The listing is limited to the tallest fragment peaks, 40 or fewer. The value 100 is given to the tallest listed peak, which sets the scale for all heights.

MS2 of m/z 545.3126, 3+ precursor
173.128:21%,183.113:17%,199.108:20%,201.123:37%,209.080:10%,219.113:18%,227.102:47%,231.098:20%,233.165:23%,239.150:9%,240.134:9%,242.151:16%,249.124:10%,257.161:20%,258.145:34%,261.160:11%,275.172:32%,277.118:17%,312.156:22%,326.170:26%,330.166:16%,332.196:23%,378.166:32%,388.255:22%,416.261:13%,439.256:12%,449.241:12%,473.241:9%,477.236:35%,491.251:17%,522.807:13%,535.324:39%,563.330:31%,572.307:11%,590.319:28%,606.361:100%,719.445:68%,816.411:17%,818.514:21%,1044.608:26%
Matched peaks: y(2) = 275.172 | y(3) = 388.255 | y(4) = 535.324 | y(5) = 606.361 | y(6) = 719.445 | y(7) = 818.514 | y(9) = 1044.608 | y(9) 2+ = 522.807 | b(2) = 201.123 | b(3) = 330.166 | b(4) = 477.236 | b(5) = 590.319 | b(7) = 816.411 | y(2)-H2O = 257.161 | y(2)-NH3 = 258.145 | b(2)-H2O = 183.113 | b(3)-H2O = 312.156 | b(5)-H2O = 572.307 | a(2) = 173.128 | a(4) = 449.241 | PE-CO internal = 199.108 | AF internal = 219.113 | PE internal = 227.102 | TE internal = 231.098 | FI-CO internal = 233.165 | IQ internal = 242.151 | EF-CO internal = 249.124 | FI internal = 261.160 | EF internal = 277.118 | PEV internal = 326.170 | IAF internal = 332.196 | TEF internal = 378.166 | IPEV internal = 439.256 | TEFI internal = 491.251
Sequences that fit:
- VTEFIPEVIAFIQK 0.99
Modifications: none
Formula: C79H124N16O21
Calculated mass: 1632.9127 Da
Precursor error: +2.0 ppm
Share of listed intensity explained: 92%
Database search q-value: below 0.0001
Organism: Entamoeba histolytica

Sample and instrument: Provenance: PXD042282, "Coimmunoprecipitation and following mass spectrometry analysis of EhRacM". Sampled organism(s): Entamoeba histolytica HM-1:IMSS. Sample details: strain: HM-1:IMSS; material: trophozoites; genotype: empty vector (pEhEx-HA mock); treatment: DSP crosslinking; medium: BIS medium; extract: anti-HA co-immunoprecipitation eluate. The peptides result from digestion with trypsin. The measurements were made on Orbitrap Fusion Lumos.